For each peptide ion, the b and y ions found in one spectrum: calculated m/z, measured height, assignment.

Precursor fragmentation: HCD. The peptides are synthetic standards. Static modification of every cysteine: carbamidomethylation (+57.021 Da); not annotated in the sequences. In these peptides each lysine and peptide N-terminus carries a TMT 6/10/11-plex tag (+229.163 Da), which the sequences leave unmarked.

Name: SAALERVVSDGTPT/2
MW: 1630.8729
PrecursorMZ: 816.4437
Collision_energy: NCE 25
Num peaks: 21
217.118 53 y2
317.202 6 b1
318.166 2 y3
388.239 4 b2
459.276 3 b3
478.790 1 b7(2+)
528.324 4 b8(2+)
572.361 4 b4
577.246 2 y6
629.354 100 b10(2+)
657.864 4 b11(2+)
701.403 5 b5
708.388 47 b12(2+)
756.915 4 b13(2+)
857.504 2 b6
931.484 4 y9
1055.641 4 b8
1244.648 2 y12
1257.700 2 b10
1315.685 3 y13
1415.769 14 b12

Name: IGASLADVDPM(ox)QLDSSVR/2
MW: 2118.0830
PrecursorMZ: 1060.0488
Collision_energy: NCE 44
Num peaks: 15
175.119 45 y1
274.187 10 y2
343.254 39 b1
361.219 12 y3
400.276 38 b2
448.251 100 y4
471.313 35 b3
558.345 47 b4
563.278 7 y5
671.429 20 b5
676.362 4 y6
742.466 14 b6
804.421 7 y7
857.493 51 b7
1071.588 25 b9

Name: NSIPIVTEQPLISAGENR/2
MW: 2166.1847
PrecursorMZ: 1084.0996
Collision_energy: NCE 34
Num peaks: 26
175.119 4 y1
289.162 9 y2
344.213 15 b1
431.245 72 b2
475.226 4 y4
544.329 100 b3
546.263 3 y5
633.295 10 y6
641.382 4 b4
746.379 4 y7
754.466 15 b5
812.439 2 y15(2+)
853.534 12 b6
859.463 2 y8
954.582 4 b7
956.516 18 y9
1083.625 14 b8
1211.683 10 b9
1213.617 6 y11
1314.665 16 y12
1413.733 9 y13
1421.820 2 b11
1526.817 2 y14
1534.904 1 b12
1623.870 46 y15
1736.954 2 y16